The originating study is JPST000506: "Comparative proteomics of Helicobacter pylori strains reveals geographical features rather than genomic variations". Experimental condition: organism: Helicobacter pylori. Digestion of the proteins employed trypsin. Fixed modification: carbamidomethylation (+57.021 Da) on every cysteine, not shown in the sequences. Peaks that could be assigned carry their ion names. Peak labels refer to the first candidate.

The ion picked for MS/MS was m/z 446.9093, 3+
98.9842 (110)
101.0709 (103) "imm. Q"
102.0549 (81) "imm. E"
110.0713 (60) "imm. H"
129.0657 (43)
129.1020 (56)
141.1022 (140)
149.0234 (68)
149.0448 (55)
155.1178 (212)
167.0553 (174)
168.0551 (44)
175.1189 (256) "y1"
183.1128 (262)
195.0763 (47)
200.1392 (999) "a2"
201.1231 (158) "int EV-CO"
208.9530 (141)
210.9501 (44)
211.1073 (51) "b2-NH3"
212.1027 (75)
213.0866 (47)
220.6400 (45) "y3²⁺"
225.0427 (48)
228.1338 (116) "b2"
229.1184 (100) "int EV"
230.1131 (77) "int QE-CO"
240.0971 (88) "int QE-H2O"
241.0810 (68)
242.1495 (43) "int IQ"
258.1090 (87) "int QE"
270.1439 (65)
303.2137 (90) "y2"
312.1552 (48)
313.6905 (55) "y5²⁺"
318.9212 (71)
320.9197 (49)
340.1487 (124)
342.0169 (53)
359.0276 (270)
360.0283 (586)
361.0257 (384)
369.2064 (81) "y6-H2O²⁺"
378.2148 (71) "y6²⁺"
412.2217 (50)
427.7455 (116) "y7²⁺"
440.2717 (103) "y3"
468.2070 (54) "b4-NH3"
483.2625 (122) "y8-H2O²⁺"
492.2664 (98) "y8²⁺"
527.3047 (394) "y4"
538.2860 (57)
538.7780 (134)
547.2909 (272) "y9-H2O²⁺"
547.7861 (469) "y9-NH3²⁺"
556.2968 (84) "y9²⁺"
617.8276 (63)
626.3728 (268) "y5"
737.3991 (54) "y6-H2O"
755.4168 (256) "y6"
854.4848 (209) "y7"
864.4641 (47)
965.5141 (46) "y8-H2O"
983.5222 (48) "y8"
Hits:
1) NIQEVEVSHKR, very strong, 99%
Modifications: none | Calculated monoisotopic mass: 1337.7052 Da | Mass error: +0.7 ppm | Bonds covered: 9 of 10 | Source protein: Phosphoglycerate kinase (pgk, P56154) | Protein's organism: Helicobacter pylori | Order taken from the database: N1-I2